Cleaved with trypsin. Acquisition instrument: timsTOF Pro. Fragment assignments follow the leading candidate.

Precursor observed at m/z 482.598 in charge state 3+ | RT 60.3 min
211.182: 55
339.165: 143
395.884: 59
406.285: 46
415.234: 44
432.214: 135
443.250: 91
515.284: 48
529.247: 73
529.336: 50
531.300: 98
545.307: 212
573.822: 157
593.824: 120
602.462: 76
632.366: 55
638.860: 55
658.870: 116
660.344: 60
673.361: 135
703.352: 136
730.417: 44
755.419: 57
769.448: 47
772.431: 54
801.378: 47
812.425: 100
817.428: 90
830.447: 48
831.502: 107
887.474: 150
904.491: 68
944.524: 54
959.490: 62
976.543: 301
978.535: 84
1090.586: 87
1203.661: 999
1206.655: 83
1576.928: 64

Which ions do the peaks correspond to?
b4-H2O (339.17), y7++ (415.23), y4 (432.21), y5 (545.31), y10++ (573.82), y11-NH3++ (593.82), y12++ (658.87), y6 (673.36), b7-H2O (755.42), y7-NH3 (812.43), y8-NH3 (959.49), y8 (976.54), y11 (1203.66)

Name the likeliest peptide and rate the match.
ELGGLFRQLDAAR
Certainty: 99%